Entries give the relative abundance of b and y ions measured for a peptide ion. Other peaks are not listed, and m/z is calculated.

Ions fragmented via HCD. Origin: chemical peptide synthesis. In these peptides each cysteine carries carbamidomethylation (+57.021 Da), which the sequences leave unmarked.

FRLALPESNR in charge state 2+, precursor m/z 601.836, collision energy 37
175.119 56 y1
289.162 6 y2
301.195 1 b5++
301.648 4 y5++
304.177 40 b2
349.721 5 b6++
376.194 62 y3
414.242 1 b7++
417.261 8 b3
488.298 47 b4
505.237 5 y4
528.301 13 y9++
601.382 100 b5
715.373 29 y6
786.410 50 y7
827.477 39 b7
899.495 75 y8
914.509 9 b8
1028.552 16 b9

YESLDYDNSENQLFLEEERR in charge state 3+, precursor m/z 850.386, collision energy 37
175.119 79 y1
293.113 96 b2
331.220 28 y2
380.145 39 b3
460.263 15 y3
489.754 8 y7++
589.305 14 y4
610.325 10 y9++
667.347 32 y10++
731.868 11 y11++
775.384 42 y12++
832.405 100 y13++
889.919 29 y14++
971.451 64 y15++
978.500 11 y7
1028.964 36 y16++
1129.022 14 y18++

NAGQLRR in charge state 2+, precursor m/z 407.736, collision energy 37
175.119 100 y1
186.087 55 b2
243.109 8 b3
315.196 18 y5++
331.220 6 y2
350.714 30 y6++
371.167 7 b4
444.304 6 y3
572.363 3 y4
629.384 20 y5
640.353 9 b6
700.421 4 y6

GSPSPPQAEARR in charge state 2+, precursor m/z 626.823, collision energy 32
145.061 2 b2
175.119 21 y1
242.114 3 b3
329.146 9 b4
402.257 10 y3
414.228 6 y7++
462.754 100 y8++
506.270 2 y9++
523.251 2 b6
554.797 82 y10++
598.313 3 y11++
827.448 14 y7
851.389 2 b9
924.501 20 y8
1011.533 8 y9
1078.528 11 b11

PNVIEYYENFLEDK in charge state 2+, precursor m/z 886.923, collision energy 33
147.113 8 y1
212.103 100 b2
262.140 11 y2
311.171 79 b3
391.182 7 y3
424.255 10 b4
504.266 15 y4
553.298 7 b5
651.335 7 y5
716.361 4 b6
765.378 11 y6
879.425 1 b7
894.420 9 y7
1057.484 12 y8
1220.547 15 y9
1349.590 17 y10
1462.674 10 y11
1561.742 3 y12
1675.785 1 y13

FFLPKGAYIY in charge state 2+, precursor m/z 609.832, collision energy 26
182.081 100 y1
295.144 40 b2
408.228 11 b3
462.753 7 b8++
462.763 7 y8++
519.295 5 b9++
761.434 6 b7
811.435 52 y7
924.498 81 b8
924.519 81 y8
1037.582 48 b9
1071.587 4 y9

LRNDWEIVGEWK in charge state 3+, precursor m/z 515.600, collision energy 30
147.113 12 y1
309.666 6 y5++
333.192 37 y2
343.174 10 b5++
407.696 12 b6++
462.235 4 y3
499.262 34 b4
519.256 76 y4
618.325 70 y5
685.342 44 b5
731.409 39 y6
814.384 100 b6
860.451 10 y7
927.468 29 b7

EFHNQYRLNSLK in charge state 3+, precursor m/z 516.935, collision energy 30
147.113 60 y1
260.197 4 y2
277.118 2 b2
347.229 3 y3
414.177 12 b3
447.264 10 y7++
461.272 2 y4
568.315 98 y9++
601.789 17 b9++
636.844 100 y10++
645.305 29 b10++
701.847 13 b11++
710.378 8 y11++
893.520 3 y7
1135.622 7 y9